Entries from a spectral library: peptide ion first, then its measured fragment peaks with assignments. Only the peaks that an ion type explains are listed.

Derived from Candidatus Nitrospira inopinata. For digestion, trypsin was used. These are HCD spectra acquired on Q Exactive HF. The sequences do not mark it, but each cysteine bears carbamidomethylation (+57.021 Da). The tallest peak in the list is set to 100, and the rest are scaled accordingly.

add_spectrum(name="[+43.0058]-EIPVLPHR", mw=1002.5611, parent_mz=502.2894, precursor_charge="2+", mz_array=[70.066, 72.082, 84.045, 86.097, 102.056, 110.072, 145.061, 169.134, 173.056, 175.119, 197.129, 258.146, 286.140, 310.213, 359.722, 392.205, 409.231, 522.316, 621.385, 718.437], intensity_array=[65, 17, 9, 97, 14, 11, 26, 33, 100, 29, 39, 9, 8, 9, 40, 9, 41, 31, 15, 87], assignment=["P immonium", "V immonium", "E-H2O immonium", "L/I immonium", "E immonium", "H immonium", "a1", "int(PV-CO)", "b1", "y1", "int(PV)", "a2", "b2", "int(IPV)", "y6^2", "y3-NH3", "y3", "y4", "y5", "y6"])
Probability: 0.90